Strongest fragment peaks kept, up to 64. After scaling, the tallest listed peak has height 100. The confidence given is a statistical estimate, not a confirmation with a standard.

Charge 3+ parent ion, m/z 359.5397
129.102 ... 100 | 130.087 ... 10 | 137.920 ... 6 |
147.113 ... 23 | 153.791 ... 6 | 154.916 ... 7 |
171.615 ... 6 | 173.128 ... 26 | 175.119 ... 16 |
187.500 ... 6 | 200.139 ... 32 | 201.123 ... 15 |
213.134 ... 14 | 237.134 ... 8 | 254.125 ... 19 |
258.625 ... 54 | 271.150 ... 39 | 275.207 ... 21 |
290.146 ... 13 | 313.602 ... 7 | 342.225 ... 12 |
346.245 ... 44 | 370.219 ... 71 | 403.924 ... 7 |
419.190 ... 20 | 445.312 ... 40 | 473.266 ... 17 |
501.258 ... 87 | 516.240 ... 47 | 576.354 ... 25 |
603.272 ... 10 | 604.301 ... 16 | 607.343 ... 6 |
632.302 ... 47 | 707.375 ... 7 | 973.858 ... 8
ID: NRVMMVAKK (very high)
PTMs: none
Error: -2.0 ppm
Neutral mass: 1075.597 Da
Order taken from the database: N1-R2
Fragment annotation: 129.10 = y1-18, 130.09 = y1-17, 147.11 = y1, 200.14 = int. AK, 254.13 = b2-17, 271.15 = b2, 275.21 = y2, 342.23 = a3, 346.25 = y3, 370.22 = b3, 445.31 = y4, 473.27 = y8-17^2+, 501.26 = b4, 576.35 = y5, 604.30 = a5, 632.30 = b5

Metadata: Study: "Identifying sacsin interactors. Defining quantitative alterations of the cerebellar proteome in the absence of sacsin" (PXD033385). The study covers Homo sapiens and Mus musculus. Recorded for this sample: strain: C57BL/6; material: cerebellum; genotype: wild type; extract: whole tissue lysate (8 M urea); method: Orbitrap Exploris 480. Protein cleavage by trypsin. How were the ions fragmented? By HCD.